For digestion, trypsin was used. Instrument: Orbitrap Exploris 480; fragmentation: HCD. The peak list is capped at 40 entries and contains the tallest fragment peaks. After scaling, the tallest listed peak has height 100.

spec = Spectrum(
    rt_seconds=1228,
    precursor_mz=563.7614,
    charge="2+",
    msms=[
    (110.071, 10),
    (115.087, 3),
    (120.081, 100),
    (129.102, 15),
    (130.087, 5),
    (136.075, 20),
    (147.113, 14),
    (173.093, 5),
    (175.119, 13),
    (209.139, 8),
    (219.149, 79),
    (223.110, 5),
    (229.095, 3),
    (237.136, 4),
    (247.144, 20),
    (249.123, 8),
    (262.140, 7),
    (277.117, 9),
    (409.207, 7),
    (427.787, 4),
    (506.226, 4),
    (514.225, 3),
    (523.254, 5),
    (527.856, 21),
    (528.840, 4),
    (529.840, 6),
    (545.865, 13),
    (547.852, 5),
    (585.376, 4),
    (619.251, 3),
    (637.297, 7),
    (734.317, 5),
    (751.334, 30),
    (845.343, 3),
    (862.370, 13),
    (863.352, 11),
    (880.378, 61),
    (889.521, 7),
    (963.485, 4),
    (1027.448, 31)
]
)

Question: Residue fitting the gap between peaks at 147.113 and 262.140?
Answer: A gap of 115.027 fits aspartate (D), residue mass 115.027.

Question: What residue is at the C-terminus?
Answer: K, that is, lysine.

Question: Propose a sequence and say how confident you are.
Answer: {"VFENNNFDK": "99%"}

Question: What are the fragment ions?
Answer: 147.113 (y1), 262.140 (y2), 409.207 (y3), 523.254 (y4), 637.297 (y5), 751.334 (y6), 880.378 (y7), 1027.448 (y8), 514.225 (y8^2), 247.144 (b2), 129.102 (y1-H2O), 130.087 (y1-NH3), 506.226 (y4-NH3), 734.317 (y6-NH3), 862.370 (y7-H2O), 863.352 (y7-NH3), 219.149 (a2), 229.095 (int. NN), 249.123 (int. FE-CO), 277.117 (int. FE), 120.081 (immonium F)